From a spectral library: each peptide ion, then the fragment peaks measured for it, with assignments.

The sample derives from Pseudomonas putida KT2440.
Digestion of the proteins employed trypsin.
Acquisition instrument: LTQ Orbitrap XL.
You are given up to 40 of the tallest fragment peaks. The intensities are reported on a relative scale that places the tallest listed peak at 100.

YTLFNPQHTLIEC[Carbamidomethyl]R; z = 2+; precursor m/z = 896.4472
136.076/3 <immonium Y>|247.107/11 <b2-H2O>|265.118/11 <b2>|335.150/20 <y2>|360.192/35 <b3-H2O>|464.193/10 <y3>
577.290/39 <y9^2>|634.311/16 <y10^2>|707.845/12 <y11^2>|764.386/12 <y12^2>|791.410/17 <y6>|887.436/10 <p-H2O^2>
887.933/36 <p-NH3^2>|928.462/19 <y7>|1153.576/100 <y9>|1267.617/34 <y10>|1268.605/11|1414.689/8 <y11>
ID confidence: almost certain